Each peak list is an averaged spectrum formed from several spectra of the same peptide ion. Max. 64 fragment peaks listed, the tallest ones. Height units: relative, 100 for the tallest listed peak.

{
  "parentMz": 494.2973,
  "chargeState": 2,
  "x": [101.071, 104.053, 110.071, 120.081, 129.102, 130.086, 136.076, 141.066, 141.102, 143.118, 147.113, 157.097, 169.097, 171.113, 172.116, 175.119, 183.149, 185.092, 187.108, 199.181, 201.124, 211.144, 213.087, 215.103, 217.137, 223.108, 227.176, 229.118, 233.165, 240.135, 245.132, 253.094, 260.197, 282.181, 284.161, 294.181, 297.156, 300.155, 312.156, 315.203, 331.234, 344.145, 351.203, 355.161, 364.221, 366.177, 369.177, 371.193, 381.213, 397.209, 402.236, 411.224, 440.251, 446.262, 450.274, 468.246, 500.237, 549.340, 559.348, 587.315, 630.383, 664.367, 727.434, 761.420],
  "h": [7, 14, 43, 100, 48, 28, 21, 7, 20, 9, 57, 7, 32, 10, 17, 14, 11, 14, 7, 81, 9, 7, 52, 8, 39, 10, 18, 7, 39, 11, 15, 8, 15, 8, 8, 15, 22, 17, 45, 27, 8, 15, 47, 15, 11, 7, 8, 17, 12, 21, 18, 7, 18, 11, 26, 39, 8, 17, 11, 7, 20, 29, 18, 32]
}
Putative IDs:
1. LIPDVVGFK, 99%
Calculated mass: 986.5801 Da | Explained intensity: 46% | Backbone bonds with an ion: 7 of 8 | Source protein: Aconitate hydratase A (acnA, P25516) | Position in protein: 245-253 | Species: Escherichia coli
Peak annotations:
m/z 147.113: y1+
m/z 294.181: y2+
m/z 351.203: y3+
m/z 450.274: y4+
m/z 549.340: y5+
m/z 664.367: y6+
m/z 761.420: y7+
m/z 381.213: y7++
m/z 227.176: b2+
m/z 129.102: y1-H2O+
m/z 130.086: y1-NH3+
m/z 199.181: a2+
m/z 312.156: int. PDV
m/z 371.193: int. DVVG
m/z 411.224: int. PDVV
m/z 468.246: int. PDVVG
m/z 120.081: immonium F

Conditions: The specimen is from Escherichia coli. The fragments were produced by HCD.